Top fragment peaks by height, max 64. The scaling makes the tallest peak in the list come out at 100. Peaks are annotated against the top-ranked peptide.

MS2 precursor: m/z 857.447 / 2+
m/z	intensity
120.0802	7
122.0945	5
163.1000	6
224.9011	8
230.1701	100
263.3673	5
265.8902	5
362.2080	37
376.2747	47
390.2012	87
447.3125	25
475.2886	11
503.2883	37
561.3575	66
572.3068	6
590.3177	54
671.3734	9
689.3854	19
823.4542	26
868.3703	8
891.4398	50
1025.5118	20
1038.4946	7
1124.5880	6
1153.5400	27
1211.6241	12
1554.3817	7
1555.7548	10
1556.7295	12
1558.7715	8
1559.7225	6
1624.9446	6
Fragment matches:
120.0802	imm(F)
230.1701	tag ion
362.2080	a1
376.2747	y1
390.2012	b1
447.3125	y2
475.2886	a2
503.2883	b2
561.3575	y3
572.3068	b3-H2O
590.3177	b3
671.3734	b4-H2O
689.3854	b4
823.4542	y5
891.4398	b6
1025.5118	y7
1124.5880	y8
1153.5400	b8
1211.6241	y9
Proposed sequence: [TMT6plex]-C[Carbamidomethyl]LSVSDFDNAK[TMT6plex]
Assignment confidence: 0.99
PTMs: a TMT 6/10/11-plex tag on the N-terminus, carbamidomethylation on C1 and a TMT 6/10/11-plex tag on K11
Chemical formula: C68[13C]8H122N16[15N]2O24S
Explained intensity: 87%
Source protein: Proto-oncogene tyrosine-protein kinase Src (SRC, P12931)
Residues: 188-198
Species: Homo sapiens
Measured neutral mass: 1712.879 Da
Specificity: one end was not made by the enzyme
Order taken from the database: S5-D6, F7-D8

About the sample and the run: The sample is from Homo sapiens. Experimental condition: material: lysate mix of HEK293, K-562, HepG2 cells and placenta; method: kinobeads pull-down, TMT labelled. Proteolysis: trypsin.